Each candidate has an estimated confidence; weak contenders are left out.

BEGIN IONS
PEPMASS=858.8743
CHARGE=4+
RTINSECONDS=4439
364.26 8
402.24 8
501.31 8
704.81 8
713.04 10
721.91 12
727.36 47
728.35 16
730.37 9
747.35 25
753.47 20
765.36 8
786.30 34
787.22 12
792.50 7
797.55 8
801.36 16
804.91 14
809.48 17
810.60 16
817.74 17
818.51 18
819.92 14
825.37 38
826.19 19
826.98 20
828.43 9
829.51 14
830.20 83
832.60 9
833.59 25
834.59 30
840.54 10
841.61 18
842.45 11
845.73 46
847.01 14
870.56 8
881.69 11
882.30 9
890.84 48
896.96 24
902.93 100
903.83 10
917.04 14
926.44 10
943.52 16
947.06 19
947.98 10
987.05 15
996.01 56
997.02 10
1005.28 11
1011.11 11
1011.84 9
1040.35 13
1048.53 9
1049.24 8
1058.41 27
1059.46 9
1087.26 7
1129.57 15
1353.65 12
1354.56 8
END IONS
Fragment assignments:
364.26	y(6)(2+)
402.24	y(3)
501.31	y(4)
704.81	b(12)(2+)
721.91	y(13)(2+) or y(20)-H2O(3+)
727.36	y(6)
728.35	y(6) isotope
804.91	b(14)(2+)
826.98	y(15)(2+)
828.43	y(7)
834.59	parent-H3PO4(4+)
890.84	b(16)(2+)
926.44	y(8)-NH3
943.52	y(8)
947.06	b(18)-H3PO4(2+)
987.05	b(18)-H2O(2+)
996.01	b(18)(2+)
1058.41	y(9)
1059.46	y(9) isotope
1129.57	b(21)-H2O(2+)
1353.65	b(25)(2+)
Top hit: LDGETAS[Phospho]DS[Phospho]ESRAETAPLPTSVDDTPEVLNR (20%); alternatively LDGETAS[Phospho]DSES[Phospho]RAETAPLPTSVDDTPEVLNR (15%); alternatively LDGET[Phospho]ASDS[Phospho]ESRAETAPLPTSVDDTPEVLNR (15%); alternatively LDGET[Phospho]ASDSES[Phospho]RAETAPLPTSVDDTPEVLNR (10%)
These differ only in where the modification sits.

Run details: Sample origin: Mus musculus. Sample details: material: hippocampus; time: 9 months of age; extract: TiO2-enriched phosphopeptides. The proteins underwent trypsin digestion. The fragmentation method was CID, and the measurements were made on LTQ Orbitrap Elite. MS2 resolution: low (0.5 m/z tolerance).